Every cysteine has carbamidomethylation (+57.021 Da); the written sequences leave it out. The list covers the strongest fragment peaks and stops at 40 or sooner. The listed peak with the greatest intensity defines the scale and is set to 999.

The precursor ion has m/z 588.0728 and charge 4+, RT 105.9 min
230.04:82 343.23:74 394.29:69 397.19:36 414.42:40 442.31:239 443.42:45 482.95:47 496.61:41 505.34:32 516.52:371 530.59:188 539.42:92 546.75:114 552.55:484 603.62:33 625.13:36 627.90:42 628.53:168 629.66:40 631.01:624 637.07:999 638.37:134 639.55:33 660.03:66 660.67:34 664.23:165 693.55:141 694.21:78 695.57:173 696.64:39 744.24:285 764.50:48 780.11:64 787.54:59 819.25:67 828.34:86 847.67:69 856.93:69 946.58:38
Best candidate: TQLVPVGPATLQLPFPSHYQR, 99%
Elemental formula: C109H169N29O29
Calculated monoisotopic mass: 2348.2641 Da
Precursor mass error: -0.9 ppm
Matched intensity: 68%
Backbone bonds with an ion: 10 of 20
From protein: Zona pellucida glycoprotein 1 (ZP1, A0A8V0Z7G6)
Neutral mass: 2348.262 Da
Residues whose order the peaks leave open: T1-Q2, P5-V6, P8-A9, Q12-L13, P14-F15, P16-R21
Assignments:
230.04 82 b2+
343.23 74 b3+
394.29 69 y6++
397.19 36 unassigned
414.42 40 unassigned
442.31 239 b4+
443.42 45 b4+ isotope
482.95 47 b10++
496.61 41 unassigned
505.34 32 unassigned
516.52 371 y8++
530.59 188 b11-H2O++
539.42 92 b5+ or b11++
546.75 114 unassigned
552.55 484 y14+++
603.62 33 unassigned
625.13 36 unassigned
627.90 42 unassigned
628.53 168 unassigned
629.66 40 unassigned
631.01 624 unassigned
637.07 999 y10++
638.37 134 b6+
639.55 33 b6+ isotope
660.03 66 b13++
660.67 34 unassigned
664.23 165 unassigned
693.55 141 y11++
694.21 78 unassigned
695.57 173 b7+
696.64 39 b7+ isotope
744.24 285 y12++
764.50 48 a8+
780.11 64 unassigned
787.54 59 y6+
819.25 67 unassigned
828.34 86 y14++
847.67 69 unassigned
856.93 69 unassigned
946.58 38 unassigned

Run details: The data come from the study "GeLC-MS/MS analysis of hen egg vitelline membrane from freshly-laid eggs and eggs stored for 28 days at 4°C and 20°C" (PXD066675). The sample material stems from Gallus gallus. Recorded for this sample: strain: Lohmann Tradition laying hens; material: egg vitelline membrane; time: 28 days storage; treatment: storage at 20 °C. The proteins had been digested by trypsin. Instrument used: LTQ Orbitrap Velos. Fragment tolerance: 0.5 m/z.